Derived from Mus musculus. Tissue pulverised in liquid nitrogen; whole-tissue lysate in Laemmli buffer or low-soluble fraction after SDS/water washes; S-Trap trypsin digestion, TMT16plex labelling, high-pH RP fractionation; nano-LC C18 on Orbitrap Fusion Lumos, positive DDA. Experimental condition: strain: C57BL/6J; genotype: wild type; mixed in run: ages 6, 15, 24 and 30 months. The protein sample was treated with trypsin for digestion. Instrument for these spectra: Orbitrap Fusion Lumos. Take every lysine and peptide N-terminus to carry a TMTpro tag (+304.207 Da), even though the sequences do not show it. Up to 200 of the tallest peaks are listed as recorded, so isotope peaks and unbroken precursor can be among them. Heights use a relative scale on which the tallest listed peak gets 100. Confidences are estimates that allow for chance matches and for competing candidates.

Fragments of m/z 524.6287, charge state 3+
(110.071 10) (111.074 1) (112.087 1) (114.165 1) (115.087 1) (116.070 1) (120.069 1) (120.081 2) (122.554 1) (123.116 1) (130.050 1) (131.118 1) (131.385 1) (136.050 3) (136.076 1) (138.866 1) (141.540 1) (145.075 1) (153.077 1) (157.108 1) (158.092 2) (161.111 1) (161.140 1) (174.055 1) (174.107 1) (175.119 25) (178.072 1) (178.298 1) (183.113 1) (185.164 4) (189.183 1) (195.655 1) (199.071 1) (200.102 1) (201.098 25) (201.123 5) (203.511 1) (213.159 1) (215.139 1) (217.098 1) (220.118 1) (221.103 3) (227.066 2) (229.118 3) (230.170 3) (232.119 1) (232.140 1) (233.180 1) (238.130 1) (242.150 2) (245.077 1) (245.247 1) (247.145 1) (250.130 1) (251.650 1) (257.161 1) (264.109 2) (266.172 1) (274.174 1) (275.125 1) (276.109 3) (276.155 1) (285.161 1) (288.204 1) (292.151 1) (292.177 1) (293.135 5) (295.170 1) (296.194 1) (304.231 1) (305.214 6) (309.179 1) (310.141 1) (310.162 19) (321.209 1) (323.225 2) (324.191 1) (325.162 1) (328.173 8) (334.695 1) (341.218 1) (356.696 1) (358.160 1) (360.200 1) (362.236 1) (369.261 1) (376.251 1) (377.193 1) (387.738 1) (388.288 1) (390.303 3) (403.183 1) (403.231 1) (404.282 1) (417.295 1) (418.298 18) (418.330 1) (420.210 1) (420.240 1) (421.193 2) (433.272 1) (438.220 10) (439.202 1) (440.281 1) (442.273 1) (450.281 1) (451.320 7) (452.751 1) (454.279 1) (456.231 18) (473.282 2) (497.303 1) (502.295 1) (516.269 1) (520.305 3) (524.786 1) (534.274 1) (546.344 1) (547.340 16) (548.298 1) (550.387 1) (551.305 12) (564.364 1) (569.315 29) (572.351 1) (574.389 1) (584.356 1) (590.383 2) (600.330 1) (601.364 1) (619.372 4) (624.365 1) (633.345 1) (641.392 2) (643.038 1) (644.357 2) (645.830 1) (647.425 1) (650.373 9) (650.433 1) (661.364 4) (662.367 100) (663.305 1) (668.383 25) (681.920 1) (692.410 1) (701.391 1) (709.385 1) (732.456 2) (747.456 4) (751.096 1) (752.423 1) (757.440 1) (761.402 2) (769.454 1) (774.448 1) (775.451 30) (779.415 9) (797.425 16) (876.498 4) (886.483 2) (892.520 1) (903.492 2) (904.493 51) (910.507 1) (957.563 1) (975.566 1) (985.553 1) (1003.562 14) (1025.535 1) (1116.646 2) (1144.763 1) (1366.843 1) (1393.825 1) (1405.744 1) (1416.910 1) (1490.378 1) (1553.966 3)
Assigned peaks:
175.119 y1 +R
328.173 y2 +H(ox)
456.231 y3 +Q
569.315 y4 +I
285.161 y4^2
668.383 y5 +V
334.695 y5^2
797.425 y6 +E
910.507 y7 +L
1025.535 y8 +D
418.298 b1 +L
547.340 b2 +E
662.367 b3 +D
775.451 b4 +L
904.493 b5 +E
1003.562 b6 +V
1116.646 b7 +I
157.108 y1-H2O
158.092 y1-NH3
310.162 y2-H2O
438.220 y3-H2O
439.202 y3-NH3
551.305 y4-H2O
779.415 y6-H2O
644.357 b3-H2O
757.440 b4-H2O
886.483 b5-H2O
985.553 b6-H2O
390.303 a1
747.456 a4
876.498 a5
975.566 a6
185.164 int. VI-CO
201.123 int. DL-CO
213.159 int. VI
227.066 int. ED-H2O
229.118 int. DL
242.150 int. IQ
245.077 int. ED
341.218 int. VIQ
358.160 int. EDL
110.071 imm. H
112.087 imm. R-NH3
305.214 intact tag
111.074 imm. H isotope
Putative IDs:
* LEDLEVIQH(ox)R	90%
Theoretical neutral mass: 1570.8640 Da | Precursor mass error: +0.2 ppm | Cleavages seen: 9 of 9 | Source protein: Spectrin beta chain, non-erythrocytic 1 (Sptbn1, Q62261) | Protein positions: 881-890 | Order not fixed by the main ion series: none